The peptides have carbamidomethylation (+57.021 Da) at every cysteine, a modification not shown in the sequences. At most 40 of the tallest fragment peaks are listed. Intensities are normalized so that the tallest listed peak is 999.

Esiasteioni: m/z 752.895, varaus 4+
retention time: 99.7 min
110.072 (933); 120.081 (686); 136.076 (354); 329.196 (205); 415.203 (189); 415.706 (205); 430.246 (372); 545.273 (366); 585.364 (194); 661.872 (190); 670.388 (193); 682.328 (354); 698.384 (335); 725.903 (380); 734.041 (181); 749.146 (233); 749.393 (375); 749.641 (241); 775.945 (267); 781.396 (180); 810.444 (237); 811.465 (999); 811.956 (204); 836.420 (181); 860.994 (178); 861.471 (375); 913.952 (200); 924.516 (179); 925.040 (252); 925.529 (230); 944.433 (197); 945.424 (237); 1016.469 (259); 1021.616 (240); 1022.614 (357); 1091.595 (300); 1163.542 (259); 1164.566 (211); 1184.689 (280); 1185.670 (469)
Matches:
1. AREDLLLPIYHQVAVQFADFHDTPGR - 0.90
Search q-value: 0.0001
Source protein: Acetyl-CoA carboxylase 2 (ACACB, O00763)
Species: Homo sapiens
Precursor neutral mass: 3007.551 Da
Stretches of unproven order: A1-L6, P8-I9, H11-A14, V15-A18, P24-R26
Peak identities: 110.072 immonium H; 120.081 immonium F; 136.076 immonium Y; 329.196 y3; 415.203 y7 2+; 430.246 y4; 545.273 y5; 682.328 y6; 698.384 b6; 810.444 b14 2+; 811.465 b7; 944.433 y8; 1021.616 b9; 1184.689 b10

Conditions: The biological material was derived from Homo sapiens. Experimental condition: material: RNA pull-down eluate; treatment: bait: biotinylated sense HILPS RNA. Protease for the digest: trypsin. The instrument was Q Exactive, and the fragmentation method was HCD.